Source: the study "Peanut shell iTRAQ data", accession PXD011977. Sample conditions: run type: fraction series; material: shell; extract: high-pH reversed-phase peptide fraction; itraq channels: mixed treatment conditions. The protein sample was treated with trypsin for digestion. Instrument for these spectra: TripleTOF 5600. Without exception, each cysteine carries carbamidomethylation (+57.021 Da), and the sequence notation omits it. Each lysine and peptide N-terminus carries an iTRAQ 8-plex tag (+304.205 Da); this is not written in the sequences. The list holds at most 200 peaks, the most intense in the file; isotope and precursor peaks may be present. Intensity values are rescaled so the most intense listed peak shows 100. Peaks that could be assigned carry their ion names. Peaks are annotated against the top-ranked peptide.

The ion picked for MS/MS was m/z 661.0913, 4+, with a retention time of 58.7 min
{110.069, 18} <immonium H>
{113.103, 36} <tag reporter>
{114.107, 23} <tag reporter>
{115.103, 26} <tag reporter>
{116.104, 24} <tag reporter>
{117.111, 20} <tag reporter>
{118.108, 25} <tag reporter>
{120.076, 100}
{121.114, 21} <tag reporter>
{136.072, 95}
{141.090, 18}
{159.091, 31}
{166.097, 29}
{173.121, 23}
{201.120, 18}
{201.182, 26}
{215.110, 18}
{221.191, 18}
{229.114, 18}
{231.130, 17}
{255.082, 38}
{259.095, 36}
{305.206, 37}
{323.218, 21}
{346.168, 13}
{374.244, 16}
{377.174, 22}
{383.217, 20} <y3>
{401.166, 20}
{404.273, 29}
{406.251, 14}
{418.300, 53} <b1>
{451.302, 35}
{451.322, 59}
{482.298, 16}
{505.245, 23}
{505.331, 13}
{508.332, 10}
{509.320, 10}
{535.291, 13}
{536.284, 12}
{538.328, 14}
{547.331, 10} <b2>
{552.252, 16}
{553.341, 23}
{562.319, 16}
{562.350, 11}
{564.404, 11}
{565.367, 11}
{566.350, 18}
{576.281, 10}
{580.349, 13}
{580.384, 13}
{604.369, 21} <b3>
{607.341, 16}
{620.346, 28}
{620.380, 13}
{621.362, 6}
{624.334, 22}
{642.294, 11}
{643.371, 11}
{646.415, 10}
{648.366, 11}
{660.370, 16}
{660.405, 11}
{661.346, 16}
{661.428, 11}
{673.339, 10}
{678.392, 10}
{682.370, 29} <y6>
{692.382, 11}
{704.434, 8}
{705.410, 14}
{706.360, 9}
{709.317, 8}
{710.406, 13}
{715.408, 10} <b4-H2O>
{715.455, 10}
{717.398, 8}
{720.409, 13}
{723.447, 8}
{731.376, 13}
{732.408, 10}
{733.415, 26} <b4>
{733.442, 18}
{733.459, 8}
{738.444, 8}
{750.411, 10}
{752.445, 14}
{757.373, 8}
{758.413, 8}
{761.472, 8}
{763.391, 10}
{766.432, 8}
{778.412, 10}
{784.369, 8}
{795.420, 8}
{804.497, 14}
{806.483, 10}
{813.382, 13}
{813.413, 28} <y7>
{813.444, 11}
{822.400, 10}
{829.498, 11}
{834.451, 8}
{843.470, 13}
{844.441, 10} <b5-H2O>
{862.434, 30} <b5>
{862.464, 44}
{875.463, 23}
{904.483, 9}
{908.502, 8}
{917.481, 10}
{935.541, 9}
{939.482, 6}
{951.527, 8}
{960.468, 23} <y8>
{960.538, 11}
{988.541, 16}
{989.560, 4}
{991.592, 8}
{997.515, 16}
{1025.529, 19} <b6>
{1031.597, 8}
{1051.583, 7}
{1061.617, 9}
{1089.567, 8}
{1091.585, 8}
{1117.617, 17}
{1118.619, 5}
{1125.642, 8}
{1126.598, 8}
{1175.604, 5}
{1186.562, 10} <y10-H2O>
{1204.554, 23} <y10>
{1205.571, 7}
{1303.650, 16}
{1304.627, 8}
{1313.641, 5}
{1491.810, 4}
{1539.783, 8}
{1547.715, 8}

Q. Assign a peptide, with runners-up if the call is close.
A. LEGEEYLSIVDEFMEAVHAR
ID confidence: 0.99